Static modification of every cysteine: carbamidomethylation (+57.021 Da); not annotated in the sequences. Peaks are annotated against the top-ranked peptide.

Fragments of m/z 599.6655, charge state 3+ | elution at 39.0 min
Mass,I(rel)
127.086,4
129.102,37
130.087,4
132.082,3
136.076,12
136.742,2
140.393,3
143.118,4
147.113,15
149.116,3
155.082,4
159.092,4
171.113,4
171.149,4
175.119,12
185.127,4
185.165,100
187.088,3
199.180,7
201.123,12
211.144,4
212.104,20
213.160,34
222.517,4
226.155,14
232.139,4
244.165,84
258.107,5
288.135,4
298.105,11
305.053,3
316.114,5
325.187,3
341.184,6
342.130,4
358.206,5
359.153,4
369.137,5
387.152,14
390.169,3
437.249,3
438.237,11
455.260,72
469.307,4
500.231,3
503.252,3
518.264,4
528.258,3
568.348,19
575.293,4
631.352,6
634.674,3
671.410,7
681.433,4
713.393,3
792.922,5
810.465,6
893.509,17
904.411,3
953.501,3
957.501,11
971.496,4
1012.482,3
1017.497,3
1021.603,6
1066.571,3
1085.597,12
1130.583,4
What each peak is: 147.113 y1 +K | 244.165 y2 +P | 358.206 y3 +N | 455.260 y4 +P | 568.348 y5 +I | 681.433 y6 +I | 810.465 y7 +E | 957.501 y8 +M(+15.99) | 1085.597 y9 +K | 792.922 y14++ | 213.160 b2 +LV | 528.258 b5 +EAD | 129.102 y1-H2O | 130.087 y1-NH3 | 226.155 y2-H2O | 341.184 y3-NH3 | 437.249 y4-H2O | 438.237 y4-NH3 | 893.509 y8-CH4SO | 1021.603 y9-CH4SO | 185.165 a2 | 185.127 int AL | 211.144 int IP | 212.104 int PN | 258.107 int ADA | 298.105 int EAD-H2O | 316.114 int EAD | 325.187 int IPN | 387.152 int EADA | 390.169 int M(+15.99)EI | 503.252 int M(+15.99)EII | 518.264 int LKM(+15.99)E
Likeliest peptide: LVEADALKM(+15.99)EIIPNPK
Assignment confidence: 99%
Chemical formula: C80H137N19O25S
Error: -0.4 ppm
Bonds covered: 11 of 15
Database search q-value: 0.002
Precursor neutral mass: 1795.975 Da
Residues whose order the peaks leave open: L1-V2, E3-D5, A6-L7

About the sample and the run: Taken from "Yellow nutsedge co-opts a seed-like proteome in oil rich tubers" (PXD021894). Sample details: organism: Cyperus esculentus var. sativus. Peptides were generated by digestion with trypsin. For these measurements the instrument was Q Exactive HF and fragmentation was done by HCD.